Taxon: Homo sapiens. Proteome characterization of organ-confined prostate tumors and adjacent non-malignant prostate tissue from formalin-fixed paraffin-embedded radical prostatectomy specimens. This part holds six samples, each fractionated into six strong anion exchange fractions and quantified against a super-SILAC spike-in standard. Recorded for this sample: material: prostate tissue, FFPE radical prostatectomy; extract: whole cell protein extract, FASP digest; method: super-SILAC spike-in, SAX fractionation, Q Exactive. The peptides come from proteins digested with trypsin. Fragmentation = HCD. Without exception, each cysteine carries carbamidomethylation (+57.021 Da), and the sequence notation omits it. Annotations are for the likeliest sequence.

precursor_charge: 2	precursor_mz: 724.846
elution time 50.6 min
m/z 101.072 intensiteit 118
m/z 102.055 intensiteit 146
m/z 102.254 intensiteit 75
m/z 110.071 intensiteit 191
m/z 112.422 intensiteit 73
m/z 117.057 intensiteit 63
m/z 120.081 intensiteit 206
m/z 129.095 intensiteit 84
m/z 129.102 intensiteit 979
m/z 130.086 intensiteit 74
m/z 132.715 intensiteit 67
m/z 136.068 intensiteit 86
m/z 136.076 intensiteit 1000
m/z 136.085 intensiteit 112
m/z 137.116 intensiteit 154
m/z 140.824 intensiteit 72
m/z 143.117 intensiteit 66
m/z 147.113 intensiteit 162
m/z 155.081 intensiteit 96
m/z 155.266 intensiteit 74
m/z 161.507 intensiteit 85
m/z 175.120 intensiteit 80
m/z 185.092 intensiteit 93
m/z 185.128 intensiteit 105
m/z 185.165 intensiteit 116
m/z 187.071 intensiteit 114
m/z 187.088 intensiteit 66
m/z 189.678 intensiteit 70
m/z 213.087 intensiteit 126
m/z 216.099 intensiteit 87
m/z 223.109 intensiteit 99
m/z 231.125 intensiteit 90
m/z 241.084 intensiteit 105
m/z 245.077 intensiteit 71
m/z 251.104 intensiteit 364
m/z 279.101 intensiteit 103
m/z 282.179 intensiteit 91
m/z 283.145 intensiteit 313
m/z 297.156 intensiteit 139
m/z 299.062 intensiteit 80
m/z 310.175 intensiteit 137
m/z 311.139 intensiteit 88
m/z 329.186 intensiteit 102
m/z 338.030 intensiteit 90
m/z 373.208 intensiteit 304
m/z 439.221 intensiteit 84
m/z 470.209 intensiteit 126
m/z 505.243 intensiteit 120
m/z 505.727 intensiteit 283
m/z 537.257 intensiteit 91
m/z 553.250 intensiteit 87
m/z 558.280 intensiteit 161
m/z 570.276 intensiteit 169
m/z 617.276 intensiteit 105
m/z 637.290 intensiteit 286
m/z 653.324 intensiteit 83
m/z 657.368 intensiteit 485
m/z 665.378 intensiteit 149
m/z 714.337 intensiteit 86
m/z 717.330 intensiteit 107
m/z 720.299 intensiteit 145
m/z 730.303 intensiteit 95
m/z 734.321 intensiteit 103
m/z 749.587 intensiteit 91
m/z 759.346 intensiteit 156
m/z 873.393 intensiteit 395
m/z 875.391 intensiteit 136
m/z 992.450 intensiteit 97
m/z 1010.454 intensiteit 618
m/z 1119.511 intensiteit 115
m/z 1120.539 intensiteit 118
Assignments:
m/z 136.076: Imm-Y
m/z 129.102: y1-H2O
m/z 1010.454: y8
m/z 873.393: y7
m/z 283.145: a2
m/z 505.727: y8^2
m/z 120.081: Imm-F
m/z 110.071: Imm-H
m/z 147.113: y1
m/z 558.280: b4-H2O
m/z 759.346: y6
m/z 310.175: y2
m/z 470.209: y3
m/z 617.276: y4
m/z 311.139: b2
m/z 130.086: y1-NH3
Putative IDs:
- FYKHNAAFCYK (prob. 99%)
Calculated monoisotopic mass: 1447.6707 Da | Share of listed intensity explained: 43% | Precursor neutral mass: 1447.677 Da | Residues the ladder does not order: F1-Y2